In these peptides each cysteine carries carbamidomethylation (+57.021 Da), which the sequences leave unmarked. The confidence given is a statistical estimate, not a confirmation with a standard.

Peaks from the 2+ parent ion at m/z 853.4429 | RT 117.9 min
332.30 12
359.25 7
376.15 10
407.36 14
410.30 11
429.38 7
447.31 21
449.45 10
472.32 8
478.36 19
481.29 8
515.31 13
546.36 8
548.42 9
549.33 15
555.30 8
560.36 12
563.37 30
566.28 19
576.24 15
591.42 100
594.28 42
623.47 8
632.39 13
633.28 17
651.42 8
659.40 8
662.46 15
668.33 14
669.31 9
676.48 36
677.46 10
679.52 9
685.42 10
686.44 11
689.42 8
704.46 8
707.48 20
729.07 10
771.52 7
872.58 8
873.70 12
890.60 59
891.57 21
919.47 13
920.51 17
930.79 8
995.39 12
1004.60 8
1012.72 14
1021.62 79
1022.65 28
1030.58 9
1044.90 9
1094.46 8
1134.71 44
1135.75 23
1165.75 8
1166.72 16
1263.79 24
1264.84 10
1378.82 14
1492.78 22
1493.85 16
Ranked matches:
#1 NVNDELMTLLNSSKK 0.99
Elemental formula: C71H124N20O26S; Monoisotopic mass: 1704.8716 Da; Error: -0.2 ppm; Share of listed intensity explained: 48%; Cleavages seen: 9 of 14; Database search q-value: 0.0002; Taxon: Bdellovibrio bacteriovorus; Residues whose order the peaks leave open: N1-V2, T8-L9, S12-K15
Ions assigned: 449.45: y(4); 546.36: y(5)-NH3; 555.30: b(5)-NH3; 563.37: y(5); 623.47: y(11)-H2O++; 632.39: y(11)++; 659.40: y(6)-NH3; 668.33: b(6)-NH3; 676.48: y(6); 677.46: y(6) isotope; 685.42: b(6); 771.52: y(7)-H2O; 872.58: y(8)-H2O; 890.60: y(8); 891.57: y(8) isotope; 1004.60: y(9)-NH3; 1021.62: y(9); 1022.65: y(9) isotope; 1030.58: b(9); 1134.71: y(10); 1135.75: y(10) isotope; 1263.79: y(11); 1264.84: y(11) isotope; 1378.82: y(12); 1492.78: y(13); 1493.85: y(13) isotope

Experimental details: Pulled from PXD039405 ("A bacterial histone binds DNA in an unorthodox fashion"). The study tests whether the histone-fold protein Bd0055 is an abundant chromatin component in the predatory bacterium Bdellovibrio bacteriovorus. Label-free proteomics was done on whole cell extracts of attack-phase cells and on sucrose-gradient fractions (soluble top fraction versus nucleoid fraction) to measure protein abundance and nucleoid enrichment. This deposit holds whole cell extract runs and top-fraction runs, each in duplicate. Experimental condition: organism: Bdellovibrio bacteriovorus; material: cells; extract: sucrose gradient top fraction (soluble cytosolic proteins); method: LTQ Orbitrap Velos, CID, 120 min stepped gradient. Protease for the digest: trypsin. Fragment ions were generated by CID. The fragment scans are low resolution (about ±0.5 m/z).